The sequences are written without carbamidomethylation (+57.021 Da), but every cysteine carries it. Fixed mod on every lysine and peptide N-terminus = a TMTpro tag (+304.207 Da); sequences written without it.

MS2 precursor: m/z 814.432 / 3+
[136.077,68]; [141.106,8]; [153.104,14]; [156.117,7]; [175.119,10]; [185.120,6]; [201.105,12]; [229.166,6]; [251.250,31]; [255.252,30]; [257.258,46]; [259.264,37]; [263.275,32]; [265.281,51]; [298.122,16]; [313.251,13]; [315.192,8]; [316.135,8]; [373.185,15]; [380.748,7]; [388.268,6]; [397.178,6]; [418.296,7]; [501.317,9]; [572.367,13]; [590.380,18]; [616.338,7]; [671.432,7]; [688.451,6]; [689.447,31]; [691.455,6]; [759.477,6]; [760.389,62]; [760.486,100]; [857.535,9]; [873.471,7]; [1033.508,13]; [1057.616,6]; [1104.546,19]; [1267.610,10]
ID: LATVAPMSVYACLGSDAAAIR - 99%
Modified residues: only the fixed ones
Elemental formula: C100[13C]7H178N26[15N]2O32S2
Calculated mass: 2440.2779 Da
Backbone bonds with an ion: 13 of 20
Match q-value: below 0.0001
Neutral mass: 2440.274 Da
Peak assignments: 136.077 = imm. Y | 175.119 = y1 | 418.296 = b1 | 501.317 = y5 | 572.367 = b3-H2O | 590.380 = b3 | 616.338 = y6 | 671.432 = b4-H2O | 689.447 = b4 | 760.389 = y8 | 760.486 = b5 | 857.535 = b6 | 873.471 = y9 | 1033.508 = y10 | 1104.546 = y11 | 1267.610 = y12

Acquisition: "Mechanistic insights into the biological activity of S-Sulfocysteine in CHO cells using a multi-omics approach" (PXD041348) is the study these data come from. Sample: Cricetulus griseus. Experimental condition: run type: fraction series; strain: CHO-K1 GS; material: cells; extract: tryptic peptides, high pH reversed-phase fraction; fraction: fraction 4. Peptides were generated by digestion with trypsin. Acquisition instrument: timsTOF Pro.